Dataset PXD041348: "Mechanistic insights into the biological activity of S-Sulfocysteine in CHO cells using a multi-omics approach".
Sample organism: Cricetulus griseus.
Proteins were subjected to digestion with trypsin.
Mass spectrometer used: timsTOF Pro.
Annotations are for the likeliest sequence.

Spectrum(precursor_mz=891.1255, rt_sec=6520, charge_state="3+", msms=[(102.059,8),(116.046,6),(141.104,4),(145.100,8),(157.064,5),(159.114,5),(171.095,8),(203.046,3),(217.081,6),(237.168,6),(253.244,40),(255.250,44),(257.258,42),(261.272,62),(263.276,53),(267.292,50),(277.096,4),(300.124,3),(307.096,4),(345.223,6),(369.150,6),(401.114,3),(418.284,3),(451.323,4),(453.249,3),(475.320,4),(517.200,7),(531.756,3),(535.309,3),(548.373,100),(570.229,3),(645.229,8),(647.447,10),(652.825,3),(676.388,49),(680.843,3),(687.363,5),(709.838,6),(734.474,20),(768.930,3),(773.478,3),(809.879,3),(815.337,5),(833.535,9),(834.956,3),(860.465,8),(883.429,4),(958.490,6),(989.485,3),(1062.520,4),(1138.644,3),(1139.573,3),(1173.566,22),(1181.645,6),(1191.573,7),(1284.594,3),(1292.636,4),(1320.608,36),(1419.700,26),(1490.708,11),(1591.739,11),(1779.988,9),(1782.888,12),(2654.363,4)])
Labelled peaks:
548.373 → y2
676.388 → b3
1320.608 → b9
1419.700 → b10
1173.566 → b8-H2O
734.474 → y4
1591.739 → b12
1490.708 → b11
647.447 → y3
833.535 → y5
860.465 → b5
1191.573 → b8
217.081 → internal-SE
1181.645 → y8
1062.520 → b7
451.323 → y1
989.485 → y16-H2O^2
535.309 → a2
Proposed sequence: (+304.21)-EELPSDSEEVATC(+57.02)SVSVPK(+304.21)
Confidence: very strong, 99%
Modifications: a TMTpro tag on the N-terminus, carbamidomethylation on C13 and a TMTpro tag on K19
Bonds covered: 13 of 18
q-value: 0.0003
Source protein: Nucleolar protein 56 (Nop56, G3H451)
Location: 516-534
Order not fixed by the main ion series: E1-L3, P4-S5, D6-S7, C13-S14